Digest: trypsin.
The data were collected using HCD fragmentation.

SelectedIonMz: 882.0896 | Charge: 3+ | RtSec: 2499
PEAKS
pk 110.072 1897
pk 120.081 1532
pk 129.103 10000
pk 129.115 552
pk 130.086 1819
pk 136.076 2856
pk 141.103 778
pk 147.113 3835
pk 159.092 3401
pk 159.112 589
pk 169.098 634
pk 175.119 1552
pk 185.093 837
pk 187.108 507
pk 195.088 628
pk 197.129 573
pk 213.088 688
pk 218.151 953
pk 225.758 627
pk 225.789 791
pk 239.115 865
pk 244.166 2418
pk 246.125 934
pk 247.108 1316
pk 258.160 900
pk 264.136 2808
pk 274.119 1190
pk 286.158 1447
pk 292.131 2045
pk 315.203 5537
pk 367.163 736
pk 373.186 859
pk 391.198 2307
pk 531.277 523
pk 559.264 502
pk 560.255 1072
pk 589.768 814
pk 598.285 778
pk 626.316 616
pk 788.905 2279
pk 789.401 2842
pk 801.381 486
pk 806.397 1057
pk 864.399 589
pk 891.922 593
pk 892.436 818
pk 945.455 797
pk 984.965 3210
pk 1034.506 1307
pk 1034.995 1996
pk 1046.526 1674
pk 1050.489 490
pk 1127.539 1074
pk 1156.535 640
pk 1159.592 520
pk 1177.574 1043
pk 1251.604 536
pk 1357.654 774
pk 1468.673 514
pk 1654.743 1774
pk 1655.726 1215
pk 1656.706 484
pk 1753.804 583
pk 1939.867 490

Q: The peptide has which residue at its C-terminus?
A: Lysine [K].

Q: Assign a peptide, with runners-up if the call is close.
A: QYVWVGEANSSTYTIREETDPAK - high

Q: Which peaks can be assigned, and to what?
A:
| m/z | ion |
|---|---|
| 129.103 | y1-H2O |
| 129.115 | imm(R) |
| 130.086 | y1-NH3 |
| 136.076 | imm(Y) |
| 141.103 | PA-CO internal |
| 147.113 | y1 |
| 159.092 | imm(W) |
| 169.098 | PA internal |
| 185.093 | DP-CO internal |
| 213.088 | DP internal |
| 218.151 | y2 |
| 264.136 | a2 |
| 274.119 | b2-H2O |
| 292.131 | b2 |
| 315.203 | y3 |
| 373.186 | b3-H2O |
| 391.198 | b3 |
| 531.277 | y5 |
| 559.264 | b4-H2O |
| 560.255 | b4-NH3 |
| 891.922 | y16(2+) |
| 945.455 | y8 |
| 984.965 | y18(2+) |
| 1034.506 | y19(2+) |
| 1127.539 | y20(2+) |
| 1156.535 | b20-H2O(2+) |
| 1159.592 | y10 |

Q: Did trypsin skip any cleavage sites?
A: 1 missed, following R16.

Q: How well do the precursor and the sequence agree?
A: Computed m/z 882.0890, giving +0.6 ppm error.

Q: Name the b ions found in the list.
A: b2 and b3.

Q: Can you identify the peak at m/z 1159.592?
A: Peak m/z 1159.592 -> y10: the last 10 residues (TIREETDPAK), charge 1+.